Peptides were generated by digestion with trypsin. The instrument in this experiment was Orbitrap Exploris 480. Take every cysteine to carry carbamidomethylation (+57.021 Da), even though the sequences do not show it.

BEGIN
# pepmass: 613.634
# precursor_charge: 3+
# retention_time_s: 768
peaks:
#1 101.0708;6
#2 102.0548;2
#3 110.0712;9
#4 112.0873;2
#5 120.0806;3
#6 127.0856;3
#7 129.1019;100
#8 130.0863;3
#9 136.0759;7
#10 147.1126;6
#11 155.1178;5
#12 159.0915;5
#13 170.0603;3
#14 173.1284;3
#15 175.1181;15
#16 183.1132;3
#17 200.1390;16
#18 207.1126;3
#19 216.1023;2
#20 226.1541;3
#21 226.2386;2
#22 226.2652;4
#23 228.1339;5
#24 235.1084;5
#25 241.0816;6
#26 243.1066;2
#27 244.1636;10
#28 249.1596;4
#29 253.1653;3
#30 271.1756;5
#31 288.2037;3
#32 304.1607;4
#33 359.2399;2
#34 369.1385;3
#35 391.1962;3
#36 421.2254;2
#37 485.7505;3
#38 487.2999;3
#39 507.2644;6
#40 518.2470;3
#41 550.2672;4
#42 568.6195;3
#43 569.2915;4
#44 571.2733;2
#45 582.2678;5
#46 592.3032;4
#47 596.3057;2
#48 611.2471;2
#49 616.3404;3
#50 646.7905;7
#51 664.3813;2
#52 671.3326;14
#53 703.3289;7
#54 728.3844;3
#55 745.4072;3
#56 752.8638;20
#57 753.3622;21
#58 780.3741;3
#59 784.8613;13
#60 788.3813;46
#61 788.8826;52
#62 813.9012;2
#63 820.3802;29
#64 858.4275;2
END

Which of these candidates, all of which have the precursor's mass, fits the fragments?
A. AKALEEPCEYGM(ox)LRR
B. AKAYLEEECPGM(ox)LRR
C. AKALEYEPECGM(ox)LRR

Select B (AKAYLEEECPGM(ox)LRR).

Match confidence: near certain, 98%
Identified fragments:
102.0548	E immonium
112.0873	R-17 immonium
127.0856	b3-18^2+
136.0759	Y immonium
175.1181	y1
183.1132	b2-17
200.1390	b2
253.1653	b3-18
271.1756	b3
550.2672	y9-64^2+
582.2678	y9^2+
592.3032	precursor-64^3+
646.7905	y10^2+
671.3326	y11-64^2+
703.3289	y11^2+
728.3844	y6-17
745.4072	y6
752.8638	y12-64^2+
753.3622	y12-64^2+ iso1
784.8613	y12^2+
788.3813	b7-17
820.3802	y13^2+